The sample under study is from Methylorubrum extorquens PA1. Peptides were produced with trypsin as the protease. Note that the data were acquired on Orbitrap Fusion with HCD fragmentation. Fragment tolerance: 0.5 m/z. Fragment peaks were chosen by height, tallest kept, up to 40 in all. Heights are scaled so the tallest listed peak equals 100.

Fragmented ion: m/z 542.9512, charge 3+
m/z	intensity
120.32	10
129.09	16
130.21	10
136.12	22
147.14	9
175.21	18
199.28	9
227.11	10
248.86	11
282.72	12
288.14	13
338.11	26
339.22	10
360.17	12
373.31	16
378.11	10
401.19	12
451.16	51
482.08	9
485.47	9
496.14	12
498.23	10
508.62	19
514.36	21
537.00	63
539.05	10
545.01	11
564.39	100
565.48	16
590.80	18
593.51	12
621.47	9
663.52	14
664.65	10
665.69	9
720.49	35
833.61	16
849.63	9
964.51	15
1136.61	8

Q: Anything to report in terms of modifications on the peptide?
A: No, none to report.

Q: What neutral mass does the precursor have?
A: Taking the proton mass 1.00728 off the m/z and then multiplying by 3 gives 1625.832 Da.

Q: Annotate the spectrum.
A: 175.21 y1, 338.11 y2, 451.16 y3, 564.39 y4, 282.72 y4^2, 720.49 y6, 849.63 y7, 1136.61 y10, 378.11 b3, 360.17 b3-H2O, 663.52 y5 or b6, 964.51 b9 or y8, 537.00 prec-H2O^3, 136.12 imm Y, 565.48 y4 13C

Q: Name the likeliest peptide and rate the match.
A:
- ITYIDGDEGVLLYR | 99%

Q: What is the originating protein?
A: Citrate synthase (gltA, A0A1S1NWJ6), residues 57 to 70.

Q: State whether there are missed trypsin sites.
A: No missed cleavages.